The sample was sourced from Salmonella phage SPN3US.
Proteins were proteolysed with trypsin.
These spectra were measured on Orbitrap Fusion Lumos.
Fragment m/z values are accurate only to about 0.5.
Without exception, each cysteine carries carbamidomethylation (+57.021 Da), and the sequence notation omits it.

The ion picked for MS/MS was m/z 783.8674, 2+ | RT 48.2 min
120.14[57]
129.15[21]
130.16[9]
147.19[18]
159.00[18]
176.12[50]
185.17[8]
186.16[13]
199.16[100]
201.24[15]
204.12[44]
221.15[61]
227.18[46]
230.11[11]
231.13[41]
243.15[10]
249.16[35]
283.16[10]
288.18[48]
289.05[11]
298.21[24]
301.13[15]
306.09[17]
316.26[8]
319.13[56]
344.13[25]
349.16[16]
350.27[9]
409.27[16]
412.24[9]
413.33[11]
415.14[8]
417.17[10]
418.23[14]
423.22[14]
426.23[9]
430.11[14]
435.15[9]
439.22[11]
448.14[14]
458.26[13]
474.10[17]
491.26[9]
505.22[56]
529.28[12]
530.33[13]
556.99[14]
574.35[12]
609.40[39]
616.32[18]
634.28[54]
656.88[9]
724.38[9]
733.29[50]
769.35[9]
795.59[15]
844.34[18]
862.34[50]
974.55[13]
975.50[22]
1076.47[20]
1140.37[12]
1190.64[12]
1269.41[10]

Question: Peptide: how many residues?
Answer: 14 residues.

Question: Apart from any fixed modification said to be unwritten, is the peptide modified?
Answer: No reportable modification.

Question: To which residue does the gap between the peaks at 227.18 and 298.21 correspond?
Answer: The gap equals 71.03 and corresponds to alanine (A), which has a residue mass of 71.04.

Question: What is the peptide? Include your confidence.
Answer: IIAEDDDADGEYIK (confidence 99%)

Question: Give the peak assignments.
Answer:
a2: 199.16
b2: 227.18
y5: 609.40
b3: 298.21
y1-H2O: 129.15
y1: 147.19
b4-H2O: 409.27
y7: 795.59
y3: 423.22
y10: 1140.37
y11: 1269.41
y2-NH3: 243.15
y6: 724.38

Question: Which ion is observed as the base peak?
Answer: For m/z 199.16, the assignment is a2: the first 2 residues (II), charge 1+, minus CO.